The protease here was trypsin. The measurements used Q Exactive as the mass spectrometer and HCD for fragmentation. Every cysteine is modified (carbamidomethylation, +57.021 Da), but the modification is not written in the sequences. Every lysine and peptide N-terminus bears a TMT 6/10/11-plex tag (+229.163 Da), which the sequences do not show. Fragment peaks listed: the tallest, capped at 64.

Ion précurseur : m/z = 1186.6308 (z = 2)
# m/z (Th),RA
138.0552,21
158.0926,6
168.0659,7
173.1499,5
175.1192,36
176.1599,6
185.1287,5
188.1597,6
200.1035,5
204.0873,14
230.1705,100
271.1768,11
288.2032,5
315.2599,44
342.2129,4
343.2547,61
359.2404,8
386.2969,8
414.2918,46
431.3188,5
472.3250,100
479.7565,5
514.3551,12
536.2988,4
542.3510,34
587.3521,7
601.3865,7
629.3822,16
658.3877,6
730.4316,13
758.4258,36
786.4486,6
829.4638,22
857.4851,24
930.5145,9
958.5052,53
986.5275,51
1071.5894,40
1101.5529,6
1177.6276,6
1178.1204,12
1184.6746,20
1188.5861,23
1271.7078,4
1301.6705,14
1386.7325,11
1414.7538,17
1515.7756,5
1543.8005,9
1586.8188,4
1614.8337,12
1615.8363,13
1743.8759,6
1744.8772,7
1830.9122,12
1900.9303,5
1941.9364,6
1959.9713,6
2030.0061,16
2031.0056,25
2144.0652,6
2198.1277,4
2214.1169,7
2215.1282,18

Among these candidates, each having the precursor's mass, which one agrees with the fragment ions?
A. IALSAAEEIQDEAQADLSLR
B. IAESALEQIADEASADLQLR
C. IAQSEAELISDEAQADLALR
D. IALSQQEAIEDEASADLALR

Answer: C

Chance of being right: 99%
Fragment matches:
| m/z | ion |
|---|---|
| 158.0926 | y(1)-NH3 |
| 175.1192 | y(1) |
| 185.1287 | int. LA |
| 200.1035 | int. AQ |
| 230.1705 | tag ion |
| 271.1768 | y(2)-NH3 |
| 288.2032 | y(2) |
| 315.2599 | a(1) |
| 342.2129 | y(3)-NH3 |
| 343.2547 | b(1) |
| 359.2404 | y(3) |
| 386.2969 | a(2) |
| 414.2918 | b(2) |
| 472.3250 | y(4) |
| 514.3551 | a(3) |
| 542.3510 | b(3) |
| 587.3521 | y(5) |
| 601.3865 | a(4) |
| 629.3822 | b(4) |
| 658.3877 | y(6) |
| 730.4316 | a(5) |
| 758.4258 | b(5) |
| 786.4486 | y(7) |
| 829.4638 | b(6) |
| 857.4851 | y(8) |
| 930.5145 | a(7) |
| 958.5052 | b(7) |
| 986.5275 | y(9) |
| 1071.5894 | b(8) |
| 1101.5529 | y(10) |
| 1177.6276 | prec-H2O++ |
| 1178.1204 | prec-NH3++ |
| 1184.6746 | b(9) |
| 1188.5861 | y(11) |
| 1271.7078 | b(10) |
| 1301.6705 | y(12) |
| 1386.7325 | b(11) |
| 1414.7538 | y(13) |
| 1515.7756 | b(12) |
| 1543.8005 | y(14) |
| 1586.8188 | b(13) |
| 1614.8337 | y(15) |
| 1615.8363 | y(15) 13C |
| 1743.8759 | y(16) |
| 1744.8772 | y(16) 13C |
| 1830.9122 | y(17) |
| 1900.9303 | b(16) |
| 1941.9364 | y(18)-NH3 |
| 2030.0061 | y(19) |
| 2031.0056 | y(19) 13C |
| 2198.1277 | b(19) |